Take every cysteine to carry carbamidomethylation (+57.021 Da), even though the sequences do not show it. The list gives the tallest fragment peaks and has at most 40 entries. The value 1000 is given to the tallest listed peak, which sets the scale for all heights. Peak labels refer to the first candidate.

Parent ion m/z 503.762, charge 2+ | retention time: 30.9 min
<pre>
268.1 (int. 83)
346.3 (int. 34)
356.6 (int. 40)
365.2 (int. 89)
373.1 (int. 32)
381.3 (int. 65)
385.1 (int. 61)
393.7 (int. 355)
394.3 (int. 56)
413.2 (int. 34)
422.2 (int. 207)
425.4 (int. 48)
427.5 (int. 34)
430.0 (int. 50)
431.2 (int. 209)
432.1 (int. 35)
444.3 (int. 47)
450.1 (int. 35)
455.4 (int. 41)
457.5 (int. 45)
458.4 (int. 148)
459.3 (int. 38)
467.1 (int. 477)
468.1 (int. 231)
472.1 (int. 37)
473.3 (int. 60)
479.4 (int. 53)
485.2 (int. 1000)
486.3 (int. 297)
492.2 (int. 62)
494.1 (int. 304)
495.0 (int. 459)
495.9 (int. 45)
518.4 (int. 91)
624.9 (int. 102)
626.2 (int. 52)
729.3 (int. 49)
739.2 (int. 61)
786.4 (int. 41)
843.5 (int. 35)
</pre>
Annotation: 268.1 (y2), 365.2 (y6(2+)), 381.3 (y3), 393.7 (y7(2+)), 422.2 (y8(2+)), 472.1 (b5-17), 495.0 (precursor-18(2+)), 518.4 (y4), 626.2 (b6), 729.3 (y6), 739.2 (b7), 786.4 (y7), 843.5 (y8)
Proposed sequence: YGGPNHISR[+6.0201], confident
Modified residues: a heavy SILAC label on R9
Bond coverage: 6 of 8
From protein: Filamin-B (Flnb, Q80X90)
Measured neutral mass: 1005.509 Da
Residues the ladder does not order: P4-N5, S8-R9

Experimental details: Source organism: Mus musculus. Conditions of this sample: strain: TtT/GF; material: cultured cells; silac mix: vehicle (light) and TGFβ (heavy); fraction: fraction 21. Digestion was done with trypsin. The experiment used LTQ Orbitrap as its mass spectrometer. MS2 resolution: low (0.5 m/z tolerance).